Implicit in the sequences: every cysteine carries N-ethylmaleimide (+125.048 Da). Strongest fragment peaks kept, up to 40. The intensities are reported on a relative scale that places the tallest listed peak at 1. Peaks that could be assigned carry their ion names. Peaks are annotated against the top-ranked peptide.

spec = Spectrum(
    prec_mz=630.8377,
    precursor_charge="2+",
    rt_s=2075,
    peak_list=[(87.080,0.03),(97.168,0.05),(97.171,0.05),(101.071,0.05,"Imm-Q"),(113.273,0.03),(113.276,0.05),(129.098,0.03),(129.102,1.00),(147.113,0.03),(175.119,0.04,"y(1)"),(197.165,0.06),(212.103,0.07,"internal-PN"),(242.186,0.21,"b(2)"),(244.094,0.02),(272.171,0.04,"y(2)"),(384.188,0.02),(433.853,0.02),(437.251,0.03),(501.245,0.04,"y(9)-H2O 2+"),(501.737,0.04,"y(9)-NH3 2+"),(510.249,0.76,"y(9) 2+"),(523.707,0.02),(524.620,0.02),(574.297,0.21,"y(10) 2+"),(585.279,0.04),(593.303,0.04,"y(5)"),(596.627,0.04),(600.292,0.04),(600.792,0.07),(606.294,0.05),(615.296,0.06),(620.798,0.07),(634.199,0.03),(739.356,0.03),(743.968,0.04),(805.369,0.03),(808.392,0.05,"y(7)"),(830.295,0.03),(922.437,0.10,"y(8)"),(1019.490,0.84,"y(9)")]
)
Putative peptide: IKPNSQSAYPR
Confidence: 99%
Modifications: none
Chemical formula: C55H89N17O17
Monoisotopic mass: 1259.6622 Da
Explained intensity: 56%
Neutral mass: 1259.661 Da
Order not shown by the fragments: S5-Q6, S7-Y9

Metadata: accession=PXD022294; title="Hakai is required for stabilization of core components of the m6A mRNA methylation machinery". The sample is from Drosophila melanogaster. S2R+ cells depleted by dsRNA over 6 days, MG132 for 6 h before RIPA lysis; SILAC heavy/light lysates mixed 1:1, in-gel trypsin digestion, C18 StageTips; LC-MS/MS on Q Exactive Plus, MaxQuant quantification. Conditions of this sample: strain: S2R+; material: cells; genotype: control knockdown (lacZ dsRNA). Digestion: trypsin. Instrument used: Q Exactive Plus. Fragmentation used: HCD.